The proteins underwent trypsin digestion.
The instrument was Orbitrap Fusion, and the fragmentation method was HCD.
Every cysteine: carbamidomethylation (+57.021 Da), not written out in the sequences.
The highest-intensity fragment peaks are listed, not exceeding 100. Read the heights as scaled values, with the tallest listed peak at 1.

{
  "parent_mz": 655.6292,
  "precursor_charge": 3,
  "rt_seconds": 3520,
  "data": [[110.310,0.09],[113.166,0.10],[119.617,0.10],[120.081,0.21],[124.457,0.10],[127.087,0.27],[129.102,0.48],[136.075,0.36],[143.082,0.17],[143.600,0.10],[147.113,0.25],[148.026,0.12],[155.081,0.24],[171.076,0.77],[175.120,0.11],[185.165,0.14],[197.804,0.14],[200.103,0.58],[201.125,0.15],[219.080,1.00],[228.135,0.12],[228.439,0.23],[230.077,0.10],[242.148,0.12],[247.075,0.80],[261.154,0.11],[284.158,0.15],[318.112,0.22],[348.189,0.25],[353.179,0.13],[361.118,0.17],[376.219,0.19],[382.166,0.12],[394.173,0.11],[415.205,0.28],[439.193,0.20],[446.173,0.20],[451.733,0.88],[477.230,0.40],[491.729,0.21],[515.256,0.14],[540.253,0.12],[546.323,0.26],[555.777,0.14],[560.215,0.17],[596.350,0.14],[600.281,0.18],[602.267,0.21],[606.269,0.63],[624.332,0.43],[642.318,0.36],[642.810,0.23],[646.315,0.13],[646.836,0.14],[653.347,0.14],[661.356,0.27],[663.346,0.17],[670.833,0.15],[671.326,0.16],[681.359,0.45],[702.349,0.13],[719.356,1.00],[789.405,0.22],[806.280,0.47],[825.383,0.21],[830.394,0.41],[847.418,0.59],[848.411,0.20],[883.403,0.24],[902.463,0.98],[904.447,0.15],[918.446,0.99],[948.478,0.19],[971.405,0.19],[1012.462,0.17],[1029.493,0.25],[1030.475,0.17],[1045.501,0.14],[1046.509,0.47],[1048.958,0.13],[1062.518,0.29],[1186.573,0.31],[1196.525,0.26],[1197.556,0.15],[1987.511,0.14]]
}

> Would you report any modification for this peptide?
Nope.

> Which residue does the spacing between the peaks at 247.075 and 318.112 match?
Spacing 71.037 -> alanine (A), residue mass 71.037.

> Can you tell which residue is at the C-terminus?
Residue: lysine (K).

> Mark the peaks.
129.102 (y1-18); 147.113 (y1); 219.080 (a2); 247.075 (b2); 261.154 (y2); 318.112 (b3); 348.189 (y3); 361.118 (MND internal); 415.205 (y7-18^2+); 446.173 (b4); 477.230 (y4); 606.269 (y5); 719.356 (y6); 806.280 (b7); 830.394 (y7-17); 847.418 (y7); 918.446 (y8); 1029.493 (y9-17); 1046.509 (y9)

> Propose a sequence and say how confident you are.
  DMAQMNDLQAQLEESNK (0.99)

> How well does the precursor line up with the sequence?
Calculation gives m/z 655.6278, hence an error of +2.2 ppm.

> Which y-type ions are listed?
y1, y2, y3, y4, y5, y6, y7, y8 and y9.

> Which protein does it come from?
Unconventional myosin-XVIIIa (Myo18a, D3ZFD0), residues 1762 to 1778.